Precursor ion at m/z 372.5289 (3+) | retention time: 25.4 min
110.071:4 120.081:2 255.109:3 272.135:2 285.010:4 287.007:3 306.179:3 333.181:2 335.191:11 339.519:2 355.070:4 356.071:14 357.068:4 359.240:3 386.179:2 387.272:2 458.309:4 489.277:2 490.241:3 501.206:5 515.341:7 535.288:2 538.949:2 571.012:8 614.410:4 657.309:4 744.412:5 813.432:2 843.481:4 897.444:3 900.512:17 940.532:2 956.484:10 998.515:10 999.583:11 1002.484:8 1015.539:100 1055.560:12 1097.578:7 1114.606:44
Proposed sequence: DRAFHRNSL (fairly high, 90%)
Molecular formula: C47H74N18O14
Calculated mass: 1114.5632 Da
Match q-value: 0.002
From protein: Polycystin-1 (PKD1, P98161)
Position in protein: 3157-3165
Species: Homo sapiens
Precursor neutral mass: 1114.565 Da
Order not shown by the fragments: D1-R2, A3-F4, R6-N7, S8-L9
Interpreted peaks:
* 110.071 = H immonium
* 120.081 = F immonium
* 255.109 = b2-NH3
* 272.135 = b2
* 489.277 = y4
* 490.241 = b4
* 897.444 = b7
Further peaks fit a co-eluting peptide: DRNDRAIRV [z=3] - b3 386.179, y3 387.272, y4 458.309, b4 501.206, y5 614.410, b5 657.309, y7 843.481, y8 999.583

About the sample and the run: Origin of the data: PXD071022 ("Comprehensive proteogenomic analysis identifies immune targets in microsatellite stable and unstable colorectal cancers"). The origin of the sample is Homo sapiens. Experimental condition: material: primary tumor tissue (colon); clinical group: colorectal adenocarcinoma; extract: HLA class I peptides (W6/32 immunoprecipitation). The peptides under study were measured in the absence of a protease digestion step. Instrument used: Orbitrap Ascend.